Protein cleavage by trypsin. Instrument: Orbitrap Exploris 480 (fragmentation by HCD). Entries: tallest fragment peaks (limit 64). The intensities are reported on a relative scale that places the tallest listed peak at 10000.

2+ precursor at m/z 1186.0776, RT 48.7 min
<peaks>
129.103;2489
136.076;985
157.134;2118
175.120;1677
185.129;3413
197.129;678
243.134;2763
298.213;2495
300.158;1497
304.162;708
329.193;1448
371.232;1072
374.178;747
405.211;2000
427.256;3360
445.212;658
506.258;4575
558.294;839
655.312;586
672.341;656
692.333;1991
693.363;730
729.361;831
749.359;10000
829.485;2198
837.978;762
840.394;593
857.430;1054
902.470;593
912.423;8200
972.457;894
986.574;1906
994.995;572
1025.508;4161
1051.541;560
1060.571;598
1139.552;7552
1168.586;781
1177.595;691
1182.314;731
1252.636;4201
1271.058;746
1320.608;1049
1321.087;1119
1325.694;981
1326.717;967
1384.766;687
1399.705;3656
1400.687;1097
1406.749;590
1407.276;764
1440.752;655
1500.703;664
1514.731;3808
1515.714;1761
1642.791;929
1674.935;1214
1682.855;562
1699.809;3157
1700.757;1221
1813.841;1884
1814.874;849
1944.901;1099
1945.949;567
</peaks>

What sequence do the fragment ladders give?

The precursor at m/z 1186.0776 with charge 2+ has a neutral mass of 2370.141 Da.

The y-ion series, read from the C-terminus, with a start of 19.018 (water plus a proton):
y1 175.120: +156.102 = R
y2 304.162: +129.042 = E
y3 405.211: +101.049 = T
y4 506.258: +101.047 = T
y5 692.333: +186.075 = W
y6 749.359: +57.026 = G
y7 912.423: +163.064 = Y
y8 1025.508: +113.085 = L/I
y9 1139.552: +114.044 = N
y10 1252.636: +113.084 = L/I
y11 1399.705: +147.069 = F
y12 1514.731: +115.026 = D
y13 1642.791: +128.060 = Q
y14 1699.809: +57.018 = G
y15 1813.841: +114.032 = N
y16 1944.901: +131.060 = M
From the final y ion to the whole peptide (MH+): 426.25 = a gap that this step does not resolve

Reading from the N-terminal end, the b series starts at a proton (1.007):
b2 185.129: +184.122 = a mass that would fit A + L/I
b3 298.213: +113.084 = L/I
b4 427.256: +129.043 = E
b5 558.294: +131.038 = M
b6 672.341: +114.047 = N
b7 729.361: +57.020 = G
b9 972.457: +243.096 = a mass that would fit D + Q, or E + N, or G + W

These steps get as far as (184.122 Da)LEMNGQDFLNLYGWTTER, leaving the gaps open. Any L could be I.

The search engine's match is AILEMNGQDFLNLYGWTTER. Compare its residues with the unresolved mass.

The gap of 184.122 is AI, calculated 184.121.
The whole peptide comes to 2370.131 Da, against 2370.141 measured.

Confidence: 0.99
Ions assigned: {"y(6)": 749.359, "y(7)": 912.423, "y(9)": 1139.552, "y(4)": 506.258, "y(10)": 1252.636, "y(8)": 1025.508, "y(12)": 1514.731, "y(11)": 1399.705, "b(2)": 185.129, "b(4)": 427.256, "y(14)": 1699.809, "internal LE": 243.134, "b(3)": 298.213, "a(2)": 157.134, "y(3)": 405.211, "y(5)": 692.333, "y(15)": 1813.841, "y(1)": 175.120, "y(16)": 1944.901, "Y immonium": 136.076, "y(13)": 1642.791, "b(9)": 972.457, "b(5)": 558.294, "b(7)": 729.361, "internal LEM": 374.178, "y(2)": 304.162, "b(6)": 672.341, "b(8)-NH3": 840.394, "b(6)-NH3": 655.312}